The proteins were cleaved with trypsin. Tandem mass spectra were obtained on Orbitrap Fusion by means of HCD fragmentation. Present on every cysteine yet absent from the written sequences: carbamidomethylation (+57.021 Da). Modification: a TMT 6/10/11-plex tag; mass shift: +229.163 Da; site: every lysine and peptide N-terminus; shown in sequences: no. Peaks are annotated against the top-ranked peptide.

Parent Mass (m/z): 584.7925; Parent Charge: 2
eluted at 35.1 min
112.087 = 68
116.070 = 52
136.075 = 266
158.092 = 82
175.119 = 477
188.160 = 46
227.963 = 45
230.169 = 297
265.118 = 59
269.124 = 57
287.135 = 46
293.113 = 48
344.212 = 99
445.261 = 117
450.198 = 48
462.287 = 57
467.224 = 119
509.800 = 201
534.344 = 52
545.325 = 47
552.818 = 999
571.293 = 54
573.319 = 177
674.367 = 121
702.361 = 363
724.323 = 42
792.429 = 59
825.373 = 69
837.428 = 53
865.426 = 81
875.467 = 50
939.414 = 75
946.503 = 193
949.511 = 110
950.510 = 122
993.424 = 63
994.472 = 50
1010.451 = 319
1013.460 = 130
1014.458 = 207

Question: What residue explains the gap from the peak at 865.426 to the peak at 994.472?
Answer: With a residue mass of 129.043, glutamate (E) matches the gap of 129.046.

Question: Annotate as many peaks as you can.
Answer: 175.119 -> y1+ | 467.224 -> y3+ | 724.323 -> y5+ | 825.373 -> y6+ | 344.212 -> b1+ | 445.261 -> b2+ | 573.319 -> b3+ | 702.361 -> b4+ | 865.426 -> b5+ | 994.472 -> b6+ | 158.092 -> y1-NH3+ | 287.135 -> y2-NH3+ | 450.198 -> y3-NH3+ | 545.325 -> a3+ | 674.367 -> a4+ | 837.428 -> a5+ | 112.087 -> imm(R-NH3) | 136.075 -> imm(Y) | 230.169 -> tag ion

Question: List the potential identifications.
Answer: NTQEYER - confident